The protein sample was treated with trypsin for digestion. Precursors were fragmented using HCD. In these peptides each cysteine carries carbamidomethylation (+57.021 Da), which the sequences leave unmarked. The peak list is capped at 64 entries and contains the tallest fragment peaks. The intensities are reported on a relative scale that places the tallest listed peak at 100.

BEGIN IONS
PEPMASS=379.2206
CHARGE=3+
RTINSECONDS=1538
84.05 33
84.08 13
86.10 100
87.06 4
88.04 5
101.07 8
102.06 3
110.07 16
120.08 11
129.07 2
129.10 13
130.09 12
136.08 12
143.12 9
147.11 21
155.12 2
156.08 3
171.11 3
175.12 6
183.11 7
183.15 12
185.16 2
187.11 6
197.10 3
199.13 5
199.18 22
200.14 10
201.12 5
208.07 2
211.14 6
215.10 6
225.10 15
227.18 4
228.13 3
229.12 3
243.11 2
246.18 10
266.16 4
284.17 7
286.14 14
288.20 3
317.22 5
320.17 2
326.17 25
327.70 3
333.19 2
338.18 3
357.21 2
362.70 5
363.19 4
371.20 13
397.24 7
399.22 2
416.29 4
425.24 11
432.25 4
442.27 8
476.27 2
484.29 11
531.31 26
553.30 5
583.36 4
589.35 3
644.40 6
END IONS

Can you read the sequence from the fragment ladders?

The neutral mass is 1134.640 Da for the 3+ precursor at m/z 379.2206.

Reading from the C-terminal end, the y series starts at water plus a proton (19.018):
y1 147.11: +128.09 = K
y2 284.17: +137.06 = H
y3 371.20: +87.03 = S
y4 484.29: +113.09 = L/I
y5 583.36: +99.07 = V
Final y -> MH+: 552.29 = a gap of unknown composition

In the b series, reading runs from the N-terminus and begins at a proton (1.007):
b2 211.14: +210.13 = a gap that fits L/I + P (order open)
b3 326.17: +115.03 = D
b4 425.24: +99.07 = V
b5 553.30: +128.06 = Q

Combined: [gap 210.13]DVQVLSHK. These steps give only the mass of each gap. Each L may be isoleucine.

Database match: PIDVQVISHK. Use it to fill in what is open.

Gap 210.13 -> PI (210.137)
Total: 1134.640 Da calculated, 1134.640 Da from the precursor.

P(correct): 0.99
Matched peaks:
86.10,L/I immonium
84.05,Q-NH3 immonium
326.17,b3+
147.11,y1+
110.07,H immonium
225.10,internal-SH
371.20,y3+
84.08,K-NH3 immonium
129.10,y1-H2O+
130.09,y1-NH3+
183.15,a2+
425.24,b4+
484.29,y4+
200.14,internal-VQ-CO
101.07,Q immonium
284.17,y2+
183.11,internal-IS-H2O
397.24,a4+
211.14,b2+
187.11,internal-DV-CO
215.10,internal-DV
201.12,internal-IS
88.04,D immonium
553.30,b5+
266.16,y2-H2O+
583.36,y5+
338.18,internal-ISH
228.13,internal-VQ
229.12,internal-ID
197.10,internal-SH-CO
320.17,internal-ISH-H2O